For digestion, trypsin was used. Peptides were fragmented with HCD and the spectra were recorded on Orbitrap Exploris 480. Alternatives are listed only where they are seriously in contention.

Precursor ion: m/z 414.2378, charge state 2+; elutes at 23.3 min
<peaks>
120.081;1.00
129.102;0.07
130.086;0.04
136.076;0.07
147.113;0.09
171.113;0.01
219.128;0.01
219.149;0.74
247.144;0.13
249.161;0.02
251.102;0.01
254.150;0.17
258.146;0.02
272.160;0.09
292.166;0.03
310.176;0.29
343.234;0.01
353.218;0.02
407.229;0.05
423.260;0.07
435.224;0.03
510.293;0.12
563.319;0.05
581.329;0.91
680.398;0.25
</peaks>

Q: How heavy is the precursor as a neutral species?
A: 826.461 Da, the result of (m/z minus 1.00728) times 2.

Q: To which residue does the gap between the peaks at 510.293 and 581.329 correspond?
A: The match is alanine (A): gap 71.036, residue mass 71.037.

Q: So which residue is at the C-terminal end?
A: Lysine (K)

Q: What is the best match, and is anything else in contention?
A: FVASLYK (near certain, 99%)

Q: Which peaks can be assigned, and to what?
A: Imm-F 120.081 | y1-H2O 129.102 | y1-NH3 130.086 | Imm-Y 136.076 | y1 147.113 | int VA 171.113 | a2 219.149 | b2 247.144 | int ASL-H2O 254.150 | int VAS 258.146 | int ASL 272.160 | y2-H2O 292.166 | y2 310.176 | y3 423.260 | int ASLY 435.224 | y4 510.293 | y5-H2O 563.319 | y5 581.329 | y6 680.398

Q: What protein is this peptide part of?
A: Succinate--CoA ligase [ADP-forming] subunit beta (sucC, F0RFX9, Cellulophaga lytica), residues 189 to 195.

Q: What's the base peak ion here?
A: Ion Imm-F is the peak at m/z 120.081: the immonium ion of phenylalanine.

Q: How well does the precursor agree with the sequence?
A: Calculated m/z: 414.2367; error: +2.6 ppm.